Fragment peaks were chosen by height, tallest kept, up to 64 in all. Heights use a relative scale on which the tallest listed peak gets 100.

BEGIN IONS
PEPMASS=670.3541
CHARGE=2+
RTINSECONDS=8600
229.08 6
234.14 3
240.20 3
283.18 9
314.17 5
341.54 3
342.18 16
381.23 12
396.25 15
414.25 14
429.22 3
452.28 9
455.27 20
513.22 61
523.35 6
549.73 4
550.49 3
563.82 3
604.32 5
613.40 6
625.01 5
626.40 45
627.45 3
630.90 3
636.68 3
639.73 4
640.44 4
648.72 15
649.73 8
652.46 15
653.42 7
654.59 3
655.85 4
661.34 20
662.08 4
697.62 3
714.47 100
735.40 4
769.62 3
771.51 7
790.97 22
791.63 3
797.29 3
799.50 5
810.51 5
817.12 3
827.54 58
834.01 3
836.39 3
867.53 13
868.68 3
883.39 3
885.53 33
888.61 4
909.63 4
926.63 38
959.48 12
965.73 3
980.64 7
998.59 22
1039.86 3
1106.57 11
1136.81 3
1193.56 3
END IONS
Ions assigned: {"234.14": "y2 +SK", "381.23": "y3 +F", "452.28": "y4 +A", "523.35": "y5 +A", "771.51": "y7 +TF", "885.53": "y8 +N", "998.59": "y9 +I", "613.40": "y11 2+ +NL", "229.08": "b2 +[Carbamyl]-AN", "342.18": "b3 +L", "455.27": "b4 +I", "888.61": "b8", "959.48": "b9 +A", "1106.57": "b10 +F", "1193.56": "b11 +S", "867.53": "y8-H2O", "799.50": "b7-H2O", "314.17": "a3", "652.46": "b6-H2O or y6-H2O", "661.34": "p-H2O 2+", "868.68": "y8-H2O M+1"}
Ranking:
1. [Carbamyl]-ANLINTFAAFSK, 0.90
Molecular formula: C61H94N16O18
Intensity explained: 32%
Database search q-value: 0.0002
Order taken from the database: T6-F7

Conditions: The sample was obtained from Bacillus subtilis subsp. subtilis str. 168. Sample details: strain: 168 trp+; material: cells; extract: Lys-C digest; method: LTQ Orbitrap Elite, CID. Which fragmentation method? CID. Fragments were measured at unit resolution, so match them within 0.5 m/z.